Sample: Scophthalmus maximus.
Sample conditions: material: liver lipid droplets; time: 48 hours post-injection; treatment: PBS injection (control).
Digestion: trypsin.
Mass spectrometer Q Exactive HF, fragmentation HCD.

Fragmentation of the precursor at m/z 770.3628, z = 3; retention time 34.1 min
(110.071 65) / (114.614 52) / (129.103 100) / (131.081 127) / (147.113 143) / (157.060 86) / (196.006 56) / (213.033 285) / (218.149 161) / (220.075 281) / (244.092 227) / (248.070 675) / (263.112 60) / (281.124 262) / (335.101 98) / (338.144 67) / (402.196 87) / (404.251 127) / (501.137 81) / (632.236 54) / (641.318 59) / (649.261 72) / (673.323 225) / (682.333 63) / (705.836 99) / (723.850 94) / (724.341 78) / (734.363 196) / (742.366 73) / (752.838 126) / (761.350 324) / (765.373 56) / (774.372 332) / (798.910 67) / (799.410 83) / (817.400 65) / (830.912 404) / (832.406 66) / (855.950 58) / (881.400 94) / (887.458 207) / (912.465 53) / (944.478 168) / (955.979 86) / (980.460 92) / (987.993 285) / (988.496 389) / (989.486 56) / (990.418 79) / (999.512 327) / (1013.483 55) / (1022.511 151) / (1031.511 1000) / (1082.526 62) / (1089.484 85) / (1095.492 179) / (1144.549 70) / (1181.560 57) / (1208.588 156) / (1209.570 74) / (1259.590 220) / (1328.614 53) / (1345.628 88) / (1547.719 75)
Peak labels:
ion	m/z
immonium H	110.071
y1-18	129.103
y1	147.113
y2	218.149
a2	220.075
int. QD	244.092
b2	248.070
b3	335.101
int. SSNL	402.196
y4	404.251
b6-17	632.236
b6	649.261
y12^2	673.323
b13-18^2	705.836
y13^2	723.850
y7	734.363
y14-18^2	765.373
y14^2	774.372
y15-64^2	798.910
y15-64^2 M+1	799.410
y8-64	817.400
y15^2	830.912
y8	881.400
y16^2	887.458
y17^2	944.478
y9	980.460
y18^2	987.993
y18^2 M+1	988.496
y19-64^2	999.512
y19-18^2	1022.511
y19^2	1031.511
y10	1095.492
y11	1208.588
y12-17	1328.614
y12	1345.628
y14	1547.719
Peptide: SC[+57.0215]SSNLLTTHLDVM[+15.9949]SQDSVAK (very strong, 99%)
PTMs: carbamidomethylation on C2 and oxidation on M14 | Elemental formula: C93H157N27O37S2 | Precursor mass error: -0.4 ppm | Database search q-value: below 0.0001 | Measured neutral mass: 2308.067 Da | Residues whose order the peaks leave open: S1-C2, S15-D17, S18-V19